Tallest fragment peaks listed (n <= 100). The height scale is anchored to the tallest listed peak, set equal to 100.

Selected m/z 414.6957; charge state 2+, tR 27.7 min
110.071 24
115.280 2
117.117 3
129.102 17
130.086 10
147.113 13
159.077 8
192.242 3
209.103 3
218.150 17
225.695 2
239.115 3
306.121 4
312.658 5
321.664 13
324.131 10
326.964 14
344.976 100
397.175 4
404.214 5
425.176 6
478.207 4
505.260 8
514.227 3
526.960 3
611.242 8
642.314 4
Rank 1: DAHTGEAK 0.99
Modified residues: none; Molecular formula: C33H53N11O14; Calculated mass: 827.3773 Da; Precursor error: -0.6 ppm; Explained intensity: 53%; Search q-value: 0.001; Termini: one end was not made by the enzyme; Order not shown by the fragments: D1-A2, G5-E6
Fragment assignments: 147.113 = y1, 218.150 = y2, 404.214 = y4, 505.260 = y5, 642.314 = y6, 321.664 = y6^2, 324.131 = b3, 425.176 = b4, 611.242 = b6, 306.121 = b6^2, 129.102 = y1-18, 130.086 = y1-17, 312.658 = y6-18^2, 159.077 = a2, 209.103 = internal-AH, 239.115 = internal-HT, 110.071 = imm(H)

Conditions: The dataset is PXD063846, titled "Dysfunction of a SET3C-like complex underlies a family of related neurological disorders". The analysed material came from Mus musculus. Sample details: strain: Flp-In T-REx 293; material: cells; genotype: TBLR1 knockout; treatment: bait: wild-type TBLR1-mCherry. The digesting enzyme was trypsin. Peptides were fragmented with HCD.